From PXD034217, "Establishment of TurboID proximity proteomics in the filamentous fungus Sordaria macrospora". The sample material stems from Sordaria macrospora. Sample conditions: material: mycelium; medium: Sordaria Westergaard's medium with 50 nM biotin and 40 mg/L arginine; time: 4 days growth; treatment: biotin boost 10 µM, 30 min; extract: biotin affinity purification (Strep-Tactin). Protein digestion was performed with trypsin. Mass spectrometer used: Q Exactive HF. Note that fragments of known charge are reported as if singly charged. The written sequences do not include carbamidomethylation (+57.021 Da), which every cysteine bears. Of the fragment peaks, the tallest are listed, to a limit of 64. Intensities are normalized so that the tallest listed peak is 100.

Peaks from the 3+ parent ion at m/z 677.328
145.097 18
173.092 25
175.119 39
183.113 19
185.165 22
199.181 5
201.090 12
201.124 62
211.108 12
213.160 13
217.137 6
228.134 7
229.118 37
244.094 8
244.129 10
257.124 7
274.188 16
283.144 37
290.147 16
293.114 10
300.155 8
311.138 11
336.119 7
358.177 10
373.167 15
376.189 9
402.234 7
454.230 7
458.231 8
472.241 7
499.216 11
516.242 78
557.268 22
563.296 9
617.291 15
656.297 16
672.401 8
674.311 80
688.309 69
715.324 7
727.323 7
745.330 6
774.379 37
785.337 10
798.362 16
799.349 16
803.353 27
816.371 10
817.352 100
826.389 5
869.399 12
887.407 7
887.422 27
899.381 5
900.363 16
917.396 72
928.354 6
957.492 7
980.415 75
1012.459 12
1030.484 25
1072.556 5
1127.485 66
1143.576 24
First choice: TAAEVADSAALLNEGTPEDR (0.99)
Calculated mass: 2028.9600 Da
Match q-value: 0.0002
Protein match: AMP-activated protein kinase glycogen-binding domain-containing protein (SMACR_07073, A0A8S8ZLW7)
Residues: 923-942
Organism: Sordaria macrospora
Residues the ladder does not order: T1-A2, E4-V5, A6-S8, P17-E18
Marked peaks: 674.31 y6; 516.24 y4; 917.40 y8; 201.12 internal-EV-CO; 175.12 y1; 229.12 internal-EV; 803.35 y7; 1030.48 y9; 173.09 b2; 1143.58 y10; 145.10 a2; 290.15 y2; 798.36 b9-H2O; 656.30 y6-H2O; 900.36 y8-NH3; 617.29 y5; 869.40 b10-H2O; 201.09 y3-H2O 2+; 211.11 internal-EV-H2O; 499.22 y4-NH3; 244.13 b3; 816.37 b9; 785.34 y7-H2O; 300.16 internal-AEV; 244.09 internal-NE; 472.24 b5; 454.23 b5-H2O; 228.13 internal-LN; 887.41 b10; 727.32 b8-H2O; 745.33 b8; 899.38 y8-H2O